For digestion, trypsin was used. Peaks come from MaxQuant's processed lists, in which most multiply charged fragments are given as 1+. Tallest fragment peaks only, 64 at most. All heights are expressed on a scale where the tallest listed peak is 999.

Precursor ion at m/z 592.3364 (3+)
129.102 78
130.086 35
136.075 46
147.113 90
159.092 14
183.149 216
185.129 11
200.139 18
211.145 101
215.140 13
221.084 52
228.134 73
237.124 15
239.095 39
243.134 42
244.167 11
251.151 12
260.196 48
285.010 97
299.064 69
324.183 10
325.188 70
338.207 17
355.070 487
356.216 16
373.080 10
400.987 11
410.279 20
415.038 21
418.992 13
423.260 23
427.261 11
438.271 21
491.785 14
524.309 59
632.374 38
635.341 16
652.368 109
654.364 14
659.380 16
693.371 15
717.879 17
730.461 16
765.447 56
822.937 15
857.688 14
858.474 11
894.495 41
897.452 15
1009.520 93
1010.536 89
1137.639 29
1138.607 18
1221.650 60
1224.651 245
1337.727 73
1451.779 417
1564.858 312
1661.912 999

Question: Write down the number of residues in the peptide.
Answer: A total of 15 residues.

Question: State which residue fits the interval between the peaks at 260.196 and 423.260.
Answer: They sit 163.064 apart, and that matches tyrosine (Y) (residue mass 163.063).

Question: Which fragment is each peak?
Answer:
129.10 → y1-H2O
130.09 → y1-NH3
136.08 → imm Y
147.11 → y1
183.15 → a2
200.14 → int. IN-CO
211.15 → b2
215.14 → int. EI-CO
228.13 → int. IN
243.13 → int. EI
260.20 → y2
325.19 → int. PIN
410.28 → a4
423.26 → y3
438.27 → b4
524.31 → y4
635.34 → y5-NH3
652.37 → y5
717.88 → y12-NH3++
765.45 → y6
822.94 → y14-NH3++
894.50 → y7
1009.52 → y8
1224.65 → y10
1337.73 → y11
1451.78 → y12
1564.86 → y13
1661.91 → y14

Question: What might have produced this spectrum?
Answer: IPINLSKDEIQTYIK - 99%

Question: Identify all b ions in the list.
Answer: b2 and b4.

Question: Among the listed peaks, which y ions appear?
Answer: y1, y2, y3, y4, y5, y6, y7, y8, y10, y11, y12, y13 and y14.